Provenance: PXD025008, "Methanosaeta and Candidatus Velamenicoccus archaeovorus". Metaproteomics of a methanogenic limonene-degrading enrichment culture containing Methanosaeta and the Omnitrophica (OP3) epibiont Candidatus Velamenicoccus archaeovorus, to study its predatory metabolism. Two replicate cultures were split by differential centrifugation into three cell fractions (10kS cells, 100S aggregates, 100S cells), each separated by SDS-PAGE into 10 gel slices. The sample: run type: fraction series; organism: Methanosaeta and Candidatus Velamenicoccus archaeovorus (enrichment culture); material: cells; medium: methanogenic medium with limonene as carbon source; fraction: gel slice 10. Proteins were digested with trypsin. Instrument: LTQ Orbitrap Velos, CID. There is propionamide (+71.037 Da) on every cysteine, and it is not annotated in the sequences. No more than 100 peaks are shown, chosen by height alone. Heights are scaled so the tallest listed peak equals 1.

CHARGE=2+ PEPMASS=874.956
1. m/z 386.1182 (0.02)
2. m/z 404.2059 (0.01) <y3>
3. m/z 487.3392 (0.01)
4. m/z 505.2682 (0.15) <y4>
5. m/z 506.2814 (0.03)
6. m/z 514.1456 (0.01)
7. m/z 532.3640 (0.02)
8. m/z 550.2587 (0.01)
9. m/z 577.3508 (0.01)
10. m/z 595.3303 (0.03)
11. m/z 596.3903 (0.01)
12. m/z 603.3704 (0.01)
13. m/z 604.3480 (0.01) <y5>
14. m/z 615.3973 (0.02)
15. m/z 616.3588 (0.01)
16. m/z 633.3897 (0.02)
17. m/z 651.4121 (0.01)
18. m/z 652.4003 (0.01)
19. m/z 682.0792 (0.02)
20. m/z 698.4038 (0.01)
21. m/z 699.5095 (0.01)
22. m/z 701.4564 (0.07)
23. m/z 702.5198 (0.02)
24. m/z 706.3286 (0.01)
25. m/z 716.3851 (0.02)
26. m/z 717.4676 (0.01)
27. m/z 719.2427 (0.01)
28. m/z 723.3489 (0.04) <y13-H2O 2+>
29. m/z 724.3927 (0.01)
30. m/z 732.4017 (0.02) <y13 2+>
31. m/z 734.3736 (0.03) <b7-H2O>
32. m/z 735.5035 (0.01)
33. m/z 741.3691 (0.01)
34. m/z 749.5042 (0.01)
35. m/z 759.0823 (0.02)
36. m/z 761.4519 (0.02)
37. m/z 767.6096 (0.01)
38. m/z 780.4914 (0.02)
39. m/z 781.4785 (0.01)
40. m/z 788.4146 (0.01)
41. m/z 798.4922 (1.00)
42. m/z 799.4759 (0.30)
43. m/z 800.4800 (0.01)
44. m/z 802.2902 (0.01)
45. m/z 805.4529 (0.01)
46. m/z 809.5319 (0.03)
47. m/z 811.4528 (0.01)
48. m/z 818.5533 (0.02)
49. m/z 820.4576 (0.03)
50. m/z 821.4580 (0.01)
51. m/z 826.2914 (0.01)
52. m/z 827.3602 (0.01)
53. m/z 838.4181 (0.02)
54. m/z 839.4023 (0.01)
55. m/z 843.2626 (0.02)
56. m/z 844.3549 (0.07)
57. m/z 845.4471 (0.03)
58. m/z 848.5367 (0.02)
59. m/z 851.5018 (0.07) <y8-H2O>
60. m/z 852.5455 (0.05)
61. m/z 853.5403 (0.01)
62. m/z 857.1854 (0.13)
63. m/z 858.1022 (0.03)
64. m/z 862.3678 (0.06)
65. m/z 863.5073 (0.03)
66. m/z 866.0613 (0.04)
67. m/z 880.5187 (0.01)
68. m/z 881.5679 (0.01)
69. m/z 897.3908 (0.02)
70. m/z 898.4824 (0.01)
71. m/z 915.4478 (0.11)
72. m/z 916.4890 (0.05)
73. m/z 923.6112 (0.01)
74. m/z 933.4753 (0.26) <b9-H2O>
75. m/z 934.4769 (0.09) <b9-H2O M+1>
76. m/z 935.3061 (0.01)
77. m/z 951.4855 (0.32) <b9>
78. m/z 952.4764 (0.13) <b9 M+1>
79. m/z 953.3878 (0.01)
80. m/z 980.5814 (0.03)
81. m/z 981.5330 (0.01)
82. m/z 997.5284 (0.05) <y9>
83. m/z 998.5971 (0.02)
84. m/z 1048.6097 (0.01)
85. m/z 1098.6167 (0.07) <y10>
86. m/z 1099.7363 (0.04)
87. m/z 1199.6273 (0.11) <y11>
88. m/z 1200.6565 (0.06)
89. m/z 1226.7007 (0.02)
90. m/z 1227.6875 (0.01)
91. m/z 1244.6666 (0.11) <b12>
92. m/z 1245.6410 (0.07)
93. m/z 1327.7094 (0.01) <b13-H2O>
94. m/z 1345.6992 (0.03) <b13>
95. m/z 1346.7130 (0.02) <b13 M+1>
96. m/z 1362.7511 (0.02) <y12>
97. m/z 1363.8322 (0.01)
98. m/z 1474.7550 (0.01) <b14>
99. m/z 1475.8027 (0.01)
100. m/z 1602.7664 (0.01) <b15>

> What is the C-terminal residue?
Lysine (K).

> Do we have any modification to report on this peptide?
None to report.

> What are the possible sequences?
  ITATYTTQAPPVTEQK (99%)

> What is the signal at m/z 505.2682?
The peak at m/z 505.2682 is y4: the last 4 residues (TEQK), charge 1+.